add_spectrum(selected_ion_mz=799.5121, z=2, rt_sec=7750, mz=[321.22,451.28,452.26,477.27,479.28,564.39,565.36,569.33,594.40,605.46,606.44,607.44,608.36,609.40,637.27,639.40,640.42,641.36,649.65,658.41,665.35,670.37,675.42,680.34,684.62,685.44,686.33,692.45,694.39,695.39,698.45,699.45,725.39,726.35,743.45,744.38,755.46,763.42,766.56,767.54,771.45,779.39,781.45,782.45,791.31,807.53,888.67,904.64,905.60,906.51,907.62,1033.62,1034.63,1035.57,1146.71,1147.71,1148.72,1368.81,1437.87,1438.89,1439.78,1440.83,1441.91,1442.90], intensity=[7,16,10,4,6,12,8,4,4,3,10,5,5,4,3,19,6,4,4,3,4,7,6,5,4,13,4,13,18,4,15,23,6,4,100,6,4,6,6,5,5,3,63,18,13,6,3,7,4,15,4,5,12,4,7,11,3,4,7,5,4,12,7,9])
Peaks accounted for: y1+ (451.28), b1+ (452.26), y2+ (564.39), b2+ (565.36), y3-NH3+ (675.42), y3+ (692.45), b3+ (694.39), b3+ isotope (695.39), b4+ (807.53), b5-H2O+ (888.67), y5+ (904.64), y5+ isotope (905.60), b5+ (906.51), b5+ isotope (907.62), y6+ (1033.62), b6+ (1034.63), b6+ isotope (1035.57), y7+ (1146.71), b7+ (1147.71), b7+ isotope (1148.72)
Candidates, best first:
1. (tmtpro)-FLELVQLK(tmtpro) (0.99)
PTMs: a TMTpro tag on the N-terminus and a TMTpro tag on K8; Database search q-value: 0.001; Taxon: Homo sapiens; Residues the ladder does not order: none

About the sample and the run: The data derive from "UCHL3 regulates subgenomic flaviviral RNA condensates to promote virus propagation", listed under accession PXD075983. The analysed material came from Homo sapiens. Sample details: strain: HEK293; material: streptavidin pulldown of cell lysate; extract: biotinylated proteins (BASU proximity labelling, streptavidin enrichment); mixed conditions: ZIKV sfRNA-BoxB or control RNA motif, Zika virus or mock infection. Proteolytic enzyme: trypsin. Fragmentation was carried out by CID, with Q Exactive HF as the instrument. Low-resolution MS/MS; allow 0.5 m/z on fragment masses.